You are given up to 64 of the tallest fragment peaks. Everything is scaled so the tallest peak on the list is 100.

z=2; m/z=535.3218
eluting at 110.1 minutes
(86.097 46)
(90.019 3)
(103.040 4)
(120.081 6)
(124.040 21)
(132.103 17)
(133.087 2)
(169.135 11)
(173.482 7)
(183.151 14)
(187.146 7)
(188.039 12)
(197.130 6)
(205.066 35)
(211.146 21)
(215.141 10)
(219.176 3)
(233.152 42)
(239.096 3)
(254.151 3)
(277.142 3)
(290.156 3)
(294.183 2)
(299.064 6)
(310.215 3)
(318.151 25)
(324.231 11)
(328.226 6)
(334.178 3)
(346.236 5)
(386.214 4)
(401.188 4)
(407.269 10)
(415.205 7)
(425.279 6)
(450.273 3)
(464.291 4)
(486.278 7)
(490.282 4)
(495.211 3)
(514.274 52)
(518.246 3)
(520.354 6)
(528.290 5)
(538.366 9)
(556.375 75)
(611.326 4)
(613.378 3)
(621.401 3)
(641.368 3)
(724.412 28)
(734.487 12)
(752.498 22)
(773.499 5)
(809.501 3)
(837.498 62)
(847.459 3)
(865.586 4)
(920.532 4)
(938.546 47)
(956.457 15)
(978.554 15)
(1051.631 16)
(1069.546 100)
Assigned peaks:
y1	132.103
y2	233.152
y3	346.236
y5	556.375
y7	752.498
y8	865.586
b2	205.066
b3	318.151
b4	415.205
b5	514.274
b6	611.326
b7	724.412
b8	837.498
b9	938.546
y2-H2O	215.141
y3-H2O	328.226
y5-H2O	538.366
y7-H2O	734.487
b3-CH4SO	254.151
b5-CH4SO	450.273
b8-CH4SO	773.499
b9-H2O	920.532
a3	290.156
a5	486.278
a8	809.501
int(PV-CO)	169.135
int(LP-CO)	183.151
int(PV)	197.130
int(LP)	211.146
int(PVP)	294.183
int(LPV)	310.215
int(PLL)	324.231
int(LPVP)	407.269
int(PLLT)	425.279
int(PVPLL)	520.354
int(PVPLLT)	621.401
immonium L/I	86.097
Candidate: GM(+15.99)LPVPLLTI (99%)
Chemical formula: C50H88N10O13S
Calculated mass: 1068.6253 Da
Mass error: +3.5 ppm
Intensity explained: 70%
Bond coverage: 8 of 9
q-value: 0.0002
Protein's organism: Homo sapiens
Neutral mass: 1068.629 Da

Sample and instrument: Material from Homo sapiens was analysed. The sample: run type: fraction series; strain: SK-N-MC expressing HLA-A*02:01; material: cells; health: Ewing sarcoma; treatment: untreated; extract: HLA class I peptides (bb7.2 immunoprecipitation); fraction: 4. Measurement was carried out with no protease digestion. Measured on Orbitrap Fusion.